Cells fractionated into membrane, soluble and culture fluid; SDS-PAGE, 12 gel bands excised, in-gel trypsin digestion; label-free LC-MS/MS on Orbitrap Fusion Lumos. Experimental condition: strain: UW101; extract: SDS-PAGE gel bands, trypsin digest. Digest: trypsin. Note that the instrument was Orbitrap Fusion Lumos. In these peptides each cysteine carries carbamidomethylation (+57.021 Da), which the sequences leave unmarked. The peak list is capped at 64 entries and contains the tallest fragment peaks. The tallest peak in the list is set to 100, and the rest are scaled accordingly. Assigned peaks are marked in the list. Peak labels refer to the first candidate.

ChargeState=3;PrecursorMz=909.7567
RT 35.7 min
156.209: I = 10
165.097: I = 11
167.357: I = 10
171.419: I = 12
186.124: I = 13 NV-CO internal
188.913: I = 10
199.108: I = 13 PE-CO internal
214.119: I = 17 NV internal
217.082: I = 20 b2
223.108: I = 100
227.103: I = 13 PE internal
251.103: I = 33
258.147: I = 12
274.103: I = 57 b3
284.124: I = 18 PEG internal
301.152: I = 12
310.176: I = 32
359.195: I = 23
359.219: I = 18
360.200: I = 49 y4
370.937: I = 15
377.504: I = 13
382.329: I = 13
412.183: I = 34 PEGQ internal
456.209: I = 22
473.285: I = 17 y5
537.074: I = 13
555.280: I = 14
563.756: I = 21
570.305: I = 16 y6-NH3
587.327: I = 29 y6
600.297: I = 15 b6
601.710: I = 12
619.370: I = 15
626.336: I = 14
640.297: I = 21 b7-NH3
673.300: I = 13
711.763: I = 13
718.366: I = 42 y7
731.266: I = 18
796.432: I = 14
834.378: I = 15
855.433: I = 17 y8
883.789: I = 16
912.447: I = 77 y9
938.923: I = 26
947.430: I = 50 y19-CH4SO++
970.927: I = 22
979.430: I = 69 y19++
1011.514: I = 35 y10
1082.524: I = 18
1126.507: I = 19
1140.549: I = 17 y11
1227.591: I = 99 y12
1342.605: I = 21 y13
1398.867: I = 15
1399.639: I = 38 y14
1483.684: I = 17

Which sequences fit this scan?
TDGLNVGLPEGQM(ox)GN(deam)SEVGHMNLGAGR
Conf.: probable
Other candidates: TDGLNVGLP(ox)EGQMGN(deam)SEVGHMNLGAGR (unlikely)
The doubt is over which residue is modified.